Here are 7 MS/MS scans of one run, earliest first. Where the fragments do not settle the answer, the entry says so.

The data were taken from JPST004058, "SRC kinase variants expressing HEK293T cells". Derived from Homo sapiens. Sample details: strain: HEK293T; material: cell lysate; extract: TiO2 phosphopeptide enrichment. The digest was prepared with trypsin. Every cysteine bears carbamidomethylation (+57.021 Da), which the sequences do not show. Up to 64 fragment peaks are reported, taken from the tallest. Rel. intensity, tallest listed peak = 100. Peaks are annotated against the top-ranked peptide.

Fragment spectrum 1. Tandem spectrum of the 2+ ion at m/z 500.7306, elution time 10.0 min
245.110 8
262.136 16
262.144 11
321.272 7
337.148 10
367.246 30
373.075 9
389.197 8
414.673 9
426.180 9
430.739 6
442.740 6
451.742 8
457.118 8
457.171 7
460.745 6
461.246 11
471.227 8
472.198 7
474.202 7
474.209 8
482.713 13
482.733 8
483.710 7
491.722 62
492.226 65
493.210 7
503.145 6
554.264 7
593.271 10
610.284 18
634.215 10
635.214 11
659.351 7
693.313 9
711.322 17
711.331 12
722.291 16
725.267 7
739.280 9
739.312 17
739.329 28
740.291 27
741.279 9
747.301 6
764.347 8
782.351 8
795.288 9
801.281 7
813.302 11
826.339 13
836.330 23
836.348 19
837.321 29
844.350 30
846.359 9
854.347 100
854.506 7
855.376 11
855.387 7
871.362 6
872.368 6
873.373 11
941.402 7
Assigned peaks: 262.136 is y2+ +DK; 634.215 is y4+ +Y[Phospho]E; 747.301 is y5+ +I; 844.350 is y6+ +P; 367.246 is b3+ +RPI; 610.284 is b4+ +Y[Phospho]; 739.312 is b5+ +E; 854.347 is b6+ +D; 245.110 is y2-NH3+; 826.339 is y6-H2O+; 722.291 is b5-NH3+; 836.330 is b6-H2O+; 837.321 is b6-NH3+; 711.322 is a5+; 451.742 is precursor-H3PO4++; 491.722 is precursor-H2O++; 492.226 is precursor-H2O++ isotope
Best match: RPIY[Phospho]EDK
Match probability: 90%
Alternative assignments: n/a
Error: +4.0 ppm
Matched intensity: 52%
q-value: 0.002
Protein: Eukaryotic translation initiation factor 5B (EIF5B, O60841)
Position in protein: 443-449
Species: Homo sapiens
Precursor neutral mass: 999.447 Da
Residues whose order the peaks leave open: none

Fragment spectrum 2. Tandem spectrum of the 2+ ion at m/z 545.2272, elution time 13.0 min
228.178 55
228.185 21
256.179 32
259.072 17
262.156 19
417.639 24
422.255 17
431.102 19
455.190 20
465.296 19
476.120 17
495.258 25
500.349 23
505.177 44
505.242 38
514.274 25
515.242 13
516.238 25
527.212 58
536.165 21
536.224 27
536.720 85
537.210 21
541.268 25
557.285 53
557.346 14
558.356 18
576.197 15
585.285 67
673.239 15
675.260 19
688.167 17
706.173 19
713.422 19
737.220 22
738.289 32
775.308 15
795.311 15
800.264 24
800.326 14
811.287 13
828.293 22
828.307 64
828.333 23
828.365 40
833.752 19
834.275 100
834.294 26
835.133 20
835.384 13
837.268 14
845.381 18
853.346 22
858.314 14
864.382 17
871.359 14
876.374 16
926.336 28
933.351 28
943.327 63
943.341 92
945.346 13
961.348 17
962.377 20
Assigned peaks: -
Best match: not identified
Precursor neutral mass: 1088.440 Da

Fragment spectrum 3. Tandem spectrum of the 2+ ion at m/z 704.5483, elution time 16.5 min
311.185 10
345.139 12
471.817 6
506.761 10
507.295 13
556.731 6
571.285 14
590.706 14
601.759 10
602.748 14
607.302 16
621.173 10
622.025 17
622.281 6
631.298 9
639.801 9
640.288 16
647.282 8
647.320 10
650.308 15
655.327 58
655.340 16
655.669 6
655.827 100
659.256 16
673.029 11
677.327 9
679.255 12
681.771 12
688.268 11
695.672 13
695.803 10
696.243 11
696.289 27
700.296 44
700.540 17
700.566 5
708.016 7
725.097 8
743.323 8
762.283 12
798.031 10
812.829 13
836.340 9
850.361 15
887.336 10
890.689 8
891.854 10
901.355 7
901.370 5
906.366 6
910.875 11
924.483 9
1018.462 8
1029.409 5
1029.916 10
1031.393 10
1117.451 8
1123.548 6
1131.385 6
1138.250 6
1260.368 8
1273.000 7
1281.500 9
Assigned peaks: -
Best match: unidentified
Precursor neutral mass: 1407.082 Da

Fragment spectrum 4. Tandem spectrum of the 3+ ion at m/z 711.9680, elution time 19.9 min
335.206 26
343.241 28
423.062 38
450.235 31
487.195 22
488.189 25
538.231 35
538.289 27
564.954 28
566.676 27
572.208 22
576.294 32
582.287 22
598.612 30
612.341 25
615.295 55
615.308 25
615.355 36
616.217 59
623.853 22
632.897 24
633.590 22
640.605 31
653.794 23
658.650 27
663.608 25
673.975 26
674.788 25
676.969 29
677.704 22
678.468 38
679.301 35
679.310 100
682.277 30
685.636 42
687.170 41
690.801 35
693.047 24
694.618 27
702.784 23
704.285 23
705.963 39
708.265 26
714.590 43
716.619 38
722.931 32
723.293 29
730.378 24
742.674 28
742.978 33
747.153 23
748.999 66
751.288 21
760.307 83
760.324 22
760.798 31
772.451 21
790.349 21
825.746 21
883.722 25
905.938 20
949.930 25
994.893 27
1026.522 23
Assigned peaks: -
Best match: no reliable match
Precursor neutral mass: 2132.882 Da

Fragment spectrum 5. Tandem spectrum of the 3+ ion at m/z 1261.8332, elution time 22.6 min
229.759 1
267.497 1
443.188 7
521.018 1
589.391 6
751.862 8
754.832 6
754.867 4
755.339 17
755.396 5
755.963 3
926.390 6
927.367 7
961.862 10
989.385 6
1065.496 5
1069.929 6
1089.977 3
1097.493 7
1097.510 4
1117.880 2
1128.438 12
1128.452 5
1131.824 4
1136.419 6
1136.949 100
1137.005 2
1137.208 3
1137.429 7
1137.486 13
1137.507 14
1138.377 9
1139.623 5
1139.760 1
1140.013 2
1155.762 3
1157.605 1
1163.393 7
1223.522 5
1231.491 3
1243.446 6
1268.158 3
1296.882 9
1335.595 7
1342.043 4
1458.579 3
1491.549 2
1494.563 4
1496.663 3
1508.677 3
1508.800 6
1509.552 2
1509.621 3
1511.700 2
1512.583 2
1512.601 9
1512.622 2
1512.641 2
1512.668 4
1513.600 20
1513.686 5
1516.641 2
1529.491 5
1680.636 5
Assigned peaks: -
Best match: no peptide assigned
Precursor neutral mass: 3782.478 Da

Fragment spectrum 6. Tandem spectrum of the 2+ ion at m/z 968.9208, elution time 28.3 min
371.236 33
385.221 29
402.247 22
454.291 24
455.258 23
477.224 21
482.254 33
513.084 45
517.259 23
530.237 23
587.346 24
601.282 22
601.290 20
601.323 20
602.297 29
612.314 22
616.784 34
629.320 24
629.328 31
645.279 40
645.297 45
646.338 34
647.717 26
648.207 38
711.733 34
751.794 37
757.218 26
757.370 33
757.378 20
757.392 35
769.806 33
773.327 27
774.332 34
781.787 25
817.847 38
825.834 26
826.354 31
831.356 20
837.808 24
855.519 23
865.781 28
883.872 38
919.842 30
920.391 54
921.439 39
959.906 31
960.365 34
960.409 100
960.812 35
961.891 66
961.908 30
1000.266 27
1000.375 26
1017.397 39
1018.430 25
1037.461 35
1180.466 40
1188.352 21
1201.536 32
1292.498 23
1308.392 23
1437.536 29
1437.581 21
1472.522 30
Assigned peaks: -
Best match: no peptide assigned
Precursor neutral mass: 1935.827 Da

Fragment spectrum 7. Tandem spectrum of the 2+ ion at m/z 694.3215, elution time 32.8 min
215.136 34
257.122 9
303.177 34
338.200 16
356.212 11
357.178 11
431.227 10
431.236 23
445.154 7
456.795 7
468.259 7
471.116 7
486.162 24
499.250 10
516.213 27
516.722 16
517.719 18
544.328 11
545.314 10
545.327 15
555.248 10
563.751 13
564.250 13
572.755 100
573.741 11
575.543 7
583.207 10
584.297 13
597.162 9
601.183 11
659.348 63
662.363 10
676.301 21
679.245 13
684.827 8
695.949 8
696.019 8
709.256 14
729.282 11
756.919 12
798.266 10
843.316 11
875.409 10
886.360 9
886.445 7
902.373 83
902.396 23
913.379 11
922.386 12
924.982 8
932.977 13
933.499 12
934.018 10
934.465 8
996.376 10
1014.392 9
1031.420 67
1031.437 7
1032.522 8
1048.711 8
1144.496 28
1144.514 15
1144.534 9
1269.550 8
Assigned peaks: -
Best match: no peptide assigned
Precursor neutral mass: 1386.628 Da